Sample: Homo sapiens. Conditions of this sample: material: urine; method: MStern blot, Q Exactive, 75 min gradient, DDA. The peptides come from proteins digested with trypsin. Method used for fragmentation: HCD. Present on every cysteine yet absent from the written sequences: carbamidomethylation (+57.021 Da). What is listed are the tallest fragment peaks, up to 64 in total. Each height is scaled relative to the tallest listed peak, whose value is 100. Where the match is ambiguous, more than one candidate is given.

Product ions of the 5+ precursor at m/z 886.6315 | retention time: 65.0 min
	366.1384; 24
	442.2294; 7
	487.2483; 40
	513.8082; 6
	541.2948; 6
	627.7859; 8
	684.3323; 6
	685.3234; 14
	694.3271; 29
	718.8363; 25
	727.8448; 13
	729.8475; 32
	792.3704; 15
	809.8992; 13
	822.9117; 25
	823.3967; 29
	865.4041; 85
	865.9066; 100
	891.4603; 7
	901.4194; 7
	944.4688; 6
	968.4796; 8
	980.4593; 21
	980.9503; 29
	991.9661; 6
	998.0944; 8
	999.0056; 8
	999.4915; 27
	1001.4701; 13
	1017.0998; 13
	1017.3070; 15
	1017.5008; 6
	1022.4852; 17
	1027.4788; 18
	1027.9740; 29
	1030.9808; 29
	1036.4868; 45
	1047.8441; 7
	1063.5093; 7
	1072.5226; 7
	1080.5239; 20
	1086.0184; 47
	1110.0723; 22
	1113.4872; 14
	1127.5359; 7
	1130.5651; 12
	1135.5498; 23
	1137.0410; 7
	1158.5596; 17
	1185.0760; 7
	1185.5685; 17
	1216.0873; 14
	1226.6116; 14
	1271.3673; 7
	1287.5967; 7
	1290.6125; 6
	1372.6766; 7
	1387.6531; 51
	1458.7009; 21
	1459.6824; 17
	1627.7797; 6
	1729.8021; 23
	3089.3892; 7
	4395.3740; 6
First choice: AAECVHRGFPEISFQPSSAVVVTWESVAPYQGPSRDPDQK, 90%
Monoisotopic mass: 4428.1233 Da | Explained intensity: 71% | Bond coverage: 16 of 39 | Species: Homo sapiens
Labelled peaks: 487.2483 -> y(4), 999.4915 -> y(9), 1127.5359 -> y(10), 1290.6125 -> y(11), 1387.6531 -> y(12), 694.3271 -> y(12)^2+, 1458.7009 -> y(13), 729.8475 -> y(13)^2+, 822.9117 -> y(15)^2+, 980.4593 -> y(17)^2+, 1030.9808 -> y(18)^2+, 1080.5239 -> y(19)^2+, 627.7859 -> b(11)^2+, 684.3323 -> b(12)^2+, 727.8448 -> b(13)^2+, 1729.8021 -> b(15), 865.4041 -> b(15)^2+, 1036.4868 -> b(19)^2+, 1086.0184 -> b(20)^2+, 1135.5498 -> b(21)^2+, 1185.0760 -> b(22)^2+, 685.3234 -> y(12)-H2O^2+, 1627.7797 -> y(15)-NH3, 1022.4852 -> y(18)-NH3^2+, 718.8363 -> b(13)-H2O^2+, 792.3704 -> b(14)-H2O^2+, 991.9661 -> b(18)-H2O^2+, 1027.4788 -> b(19)-H2O^2+, 1027.9740 -> b(19)-NH3^2+, 1226.6116 -> b(23)-H2O^2+, 442.2294 -> internal PSSAV, 541.2948 -> internal PSSAVV, 865.9066 -> b(15)^2+ isotope, 1185.5685 -> b(22)^2+ isotope